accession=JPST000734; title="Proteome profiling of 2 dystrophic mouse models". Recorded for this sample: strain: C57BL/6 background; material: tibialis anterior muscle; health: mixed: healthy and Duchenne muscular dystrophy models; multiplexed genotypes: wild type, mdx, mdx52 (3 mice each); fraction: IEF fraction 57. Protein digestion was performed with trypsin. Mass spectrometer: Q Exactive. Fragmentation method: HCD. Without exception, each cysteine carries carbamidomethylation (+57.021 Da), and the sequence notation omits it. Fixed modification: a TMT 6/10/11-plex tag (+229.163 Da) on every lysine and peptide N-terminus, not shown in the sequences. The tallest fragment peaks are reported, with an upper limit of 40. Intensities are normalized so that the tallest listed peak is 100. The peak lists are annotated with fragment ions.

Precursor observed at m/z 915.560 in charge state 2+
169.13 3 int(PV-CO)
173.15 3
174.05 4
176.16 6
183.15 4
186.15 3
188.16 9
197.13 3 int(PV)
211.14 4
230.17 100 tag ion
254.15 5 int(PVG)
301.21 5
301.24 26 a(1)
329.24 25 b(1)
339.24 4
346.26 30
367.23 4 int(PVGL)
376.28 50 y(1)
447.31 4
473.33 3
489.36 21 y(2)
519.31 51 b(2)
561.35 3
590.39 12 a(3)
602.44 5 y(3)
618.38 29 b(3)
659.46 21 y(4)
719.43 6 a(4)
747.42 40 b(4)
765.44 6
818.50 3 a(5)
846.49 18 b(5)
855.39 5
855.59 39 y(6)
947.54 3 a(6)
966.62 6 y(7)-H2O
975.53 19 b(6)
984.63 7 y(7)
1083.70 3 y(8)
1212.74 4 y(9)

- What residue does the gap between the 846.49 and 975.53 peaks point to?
  The gap comes to 129.04. The residue that fits is glutamate (E), residue mass 129.04.

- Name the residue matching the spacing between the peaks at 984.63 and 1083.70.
  That is a gap of 99.07, so it matches valine (V) (residue mass 99.07).

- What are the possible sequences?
  VW[Trp->Kynurenin]VEVEPVGLLK (very likely, 90%)

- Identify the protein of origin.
  Cell surface glycoprotein MUC18 (Mcam, Q8R2Y2), residues 254 to 265.

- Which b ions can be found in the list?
  b1, b2, b3, b4, b5 and b6.

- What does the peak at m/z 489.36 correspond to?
  m/z 489.36 represents y(2), namely the last 2 residues (LK), charge 1+.

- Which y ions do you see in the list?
  y1, y2, y3, y4, y6, y7, y8 and y9.